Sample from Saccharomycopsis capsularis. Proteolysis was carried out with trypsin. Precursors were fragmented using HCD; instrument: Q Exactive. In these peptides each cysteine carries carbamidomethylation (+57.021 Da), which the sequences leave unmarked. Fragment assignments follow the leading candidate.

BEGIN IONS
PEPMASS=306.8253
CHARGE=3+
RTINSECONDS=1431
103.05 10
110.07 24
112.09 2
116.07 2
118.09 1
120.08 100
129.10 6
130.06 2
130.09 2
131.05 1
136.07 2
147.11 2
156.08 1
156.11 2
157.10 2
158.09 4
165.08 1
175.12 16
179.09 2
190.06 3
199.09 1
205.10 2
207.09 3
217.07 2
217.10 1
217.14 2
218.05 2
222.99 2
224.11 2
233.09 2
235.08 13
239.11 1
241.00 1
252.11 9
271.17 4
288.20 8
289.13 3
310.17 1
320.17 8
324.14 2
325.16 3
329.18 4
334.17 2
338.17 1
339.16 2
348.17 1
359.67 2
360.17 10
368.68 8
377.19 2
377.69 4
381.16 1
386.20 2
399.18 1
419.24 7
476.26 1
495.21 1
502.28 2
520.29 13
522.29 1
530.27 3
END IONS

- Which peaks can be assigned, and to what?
  175.12 (y1 +R); 288.20 (y2 +I); 419.24 (y3 +M); 520.29 (y4 +T); 329.18 (y5 2+ +H); 386.20 (y6 2+ +N); 399.18 (b3 +FNH); 158.09 (y1-NH3); 271.17 (y2-NH3); 502.28 (y4-H2O); 320.17 (y5-H2O 2+); 377.19 (y6-H2O 2+); 377.69 (y6-NH3 2+); 381.16 (b3-H2O); 205.10 (internal TM-CO); 224.11 (internal NH-CO); 233.09 (internal TM); 239.11 (internal HT); 252.11 (internal NH); 110.07 (imm. H); 112.09 (imm. R-NH3); 120.08 (imm. F)

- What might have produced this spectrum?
  FNHTMIR (confidence 99%)

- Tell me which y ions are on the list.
  y1, y2, y3, y4, y5 and y6.

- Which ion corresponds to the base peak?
  At m/z 120.08: imm. F, corresponding to the immonium ion of phenylalanine.

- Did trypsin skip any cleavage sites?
  There are none.